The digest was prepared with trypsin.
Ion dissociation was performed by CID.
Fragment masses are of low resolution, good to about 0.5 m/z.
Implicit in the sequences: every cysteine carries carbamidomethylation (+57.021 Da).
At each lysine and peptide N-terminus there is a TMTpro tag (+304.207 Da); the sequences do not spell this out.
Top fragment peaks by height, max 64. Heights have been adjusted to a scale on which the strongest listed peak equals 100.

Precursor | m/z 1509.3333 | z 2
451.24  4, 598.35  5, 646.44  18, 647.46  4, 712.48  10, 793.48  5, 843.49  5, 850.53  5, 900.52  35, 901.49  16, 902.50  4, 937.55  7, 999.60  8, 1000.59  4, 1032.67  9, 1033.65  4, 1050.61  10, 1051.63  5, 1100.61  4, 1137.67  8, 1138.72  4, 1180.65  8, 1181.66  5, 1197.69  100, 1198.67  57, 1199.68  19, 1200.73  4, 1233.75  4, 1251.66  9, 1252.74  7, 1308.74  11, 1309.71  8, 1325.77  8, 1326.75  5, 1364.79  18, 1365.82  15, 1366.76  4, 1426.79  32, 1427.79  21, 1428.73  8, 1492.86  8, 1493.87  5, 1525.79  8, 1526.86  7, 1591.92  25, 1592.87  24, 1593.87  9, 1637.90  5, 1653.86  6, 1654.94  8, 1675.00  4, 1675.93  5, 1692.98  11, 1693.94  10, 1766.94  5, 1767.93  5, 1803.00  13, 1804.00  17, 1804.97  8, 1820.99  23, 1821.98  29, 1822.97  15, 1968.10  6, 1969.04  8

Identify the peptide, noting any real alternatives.
LLDFGSLSNLQVTQPTVGMNFK (prob. 99%)

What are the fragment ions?
451.24  y1+
598.35  y2+
712.48  y3+
843.49  y4+
900.52  y5+
999.60  y6+
1100.61  y7+
1197.69  y8+
1325.77  y9+
1426.79  y10+
1525.79  y11+
1653.86  y12+
1766.94  y13+
1968.10  y15+
646.44  b3+
793.48  b4+
850.53  b5+
937.55  b6+
1050.61  b7+
1137.67  b8+
1251.66  b9+
1364.79  b10+
1492.86  b11+
1591.92  b12+
1692.98  b13+
1820.99  b14+
1180.65  y8-NH3+
1308.74  y9-NH3+
1032.67  b7-H2O+
1233.75  b9-H2O+
1675.00  b13-H2O+
1803.00  b14-H2O+
1804.00  b14-NH3+
647.46  b3+ isotope
901.49  y5+ isotope
1000.59  y6+ isotope
1051.63  b7+ isotope
1138.72  b8+ isotope
1181.66  y8-NH3+ isotope
1198.67  y8+ isotope
1252.74  b9+ isotope
1309.71  y9-NH3+ isotope
1326.75  y9+ isotope
1365.82  b10+ isotope
1427.79  y10+ isotope
1493.87  b11+ isotope
1526.86  y11+ isotope
1592.87  b12+ isotope
1693.94  b13+ isotope
1767.93  y13+ isotope
1804.97  b14-NH3+ isotope
1821.98  b14+ isotope
1969.04  y15+ isotope

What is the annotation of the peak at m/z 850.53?
The peak at m/z 850.53 belongs to b5+, i.e. the first 5 residues (LLDFG), charge 1+.

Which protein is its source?
Small ribosomal subunit protein eS17 (RPS17, P08708), residues 108 to 129.

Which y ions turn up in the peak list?
y1, y2, y3, y4, y5, y6, y7, y8, y9, y10, y11, y12, y13 and y15.